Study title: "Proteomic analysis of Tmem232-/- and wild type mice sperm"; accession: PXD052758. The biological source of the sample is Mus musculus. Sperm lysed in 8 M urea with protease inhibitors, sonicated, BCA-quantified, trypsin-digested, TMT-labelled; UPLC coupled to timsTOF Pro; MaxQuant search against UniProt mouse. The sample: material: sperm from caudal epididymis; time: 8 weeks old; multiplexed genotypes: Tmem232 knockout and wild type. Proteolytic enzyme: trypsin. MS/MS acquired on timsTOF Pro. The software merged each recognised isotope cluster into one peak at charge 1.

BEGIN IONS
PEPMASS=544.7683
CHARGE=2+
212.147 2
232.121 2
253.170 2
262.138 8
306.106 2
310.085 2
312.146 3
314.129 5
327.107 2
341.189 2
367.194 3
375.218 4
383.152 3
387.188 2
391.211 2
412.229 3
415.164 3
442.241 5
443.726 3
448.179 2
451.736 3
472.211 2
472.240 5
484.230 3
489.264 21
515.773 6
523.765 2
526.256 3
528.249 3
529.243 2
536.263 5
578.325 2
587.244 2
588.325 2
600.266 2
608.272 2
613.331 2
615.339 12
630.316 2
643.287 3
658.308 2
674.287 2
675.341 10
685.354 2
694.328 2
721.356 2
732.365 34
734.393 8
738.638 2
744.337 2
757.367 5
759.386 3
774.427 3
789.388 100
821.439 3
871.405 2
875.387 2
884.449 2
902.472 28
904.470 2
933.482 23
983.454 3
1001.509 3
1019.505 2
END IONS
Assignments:
| m/z | ion |
|---|---|
| 262.138 | y2 |
| 375.218 | y3 |
| 489.264 | y4 |
| 675.341 | y5 |
| 732.365 | y6 |
| 789.388 | y7 |
| 902.472 | y8 |
| 451.736 | y8 2+ |
| 600.266 | b6 |
| 472.240 | y4-NH3 |
| 658.308 | y5-NH3 |
| 884.449 | y8-H2O |
| 536.263 | p-NH3 2+ |
Sequence: ADLGGWNLDK - almost certain, 99%
PTMs: none
Calculated monoisotopic mass: 1087.5298 Da
Error: -7.1 ppm
Matched intensity: 57%
Bonds covered: 7 of 9
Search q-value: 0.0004
Neutral mass: 1087.522 Da
Residues the ladder does not order: A1-D2, D9-K10